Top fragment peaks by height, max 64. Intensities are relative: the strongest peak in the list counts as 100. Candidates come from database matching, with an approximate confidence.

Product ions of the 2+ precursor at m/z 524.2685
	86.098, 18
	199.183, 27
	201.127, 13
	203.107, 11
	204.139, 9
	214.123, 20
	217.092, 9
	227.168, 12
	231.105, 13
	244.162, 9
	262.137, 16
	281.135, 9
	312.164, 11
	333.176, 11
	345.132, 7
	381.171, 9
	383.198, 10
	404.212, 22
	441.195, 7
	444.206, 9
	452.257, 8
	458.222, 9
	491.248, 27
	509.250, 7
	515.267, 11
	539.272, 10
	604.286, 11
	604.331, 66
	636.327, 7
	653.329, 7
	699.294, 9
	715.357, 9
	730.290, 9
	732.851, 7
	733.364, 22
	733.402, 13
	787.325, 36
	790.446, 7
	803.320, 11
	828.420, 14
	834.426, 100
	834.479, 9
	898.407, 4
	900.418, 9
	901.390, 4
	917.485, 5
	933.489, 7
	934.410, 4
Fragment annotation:
ion	m/z
y8	834.43
y6	604.33
y5	491.25
y7	733.36
y4	404.21
b3	214.12
imm(L/I)	86.10
y2	262.14
prec-18^2	515.27
y3	333.18
b6-18	539.27
b5	444.21
b8	715.36
y9	933.49
What it could be: {"GGVTEISAADK": "secure, 99%"}
Modified residues: none | Monoisotopic mass: 1046.5244 Da | Mass error: -1.9 ppm | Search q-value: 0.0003 | Protein match: Xaa-Pro aminopeptidase 1 (XPNPEP1, Q9NQW7) | Position in protein: 355-365 | Order not fixed by the main ion series: D10-K11

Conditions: Sample organism: Homo sapiens. Experimental condition: strain: induced pluripotent stem cell line 606A1, passage 46; material: cell lysate. Digestion was done with trypsin. Data acquired on TripleTOF 5600.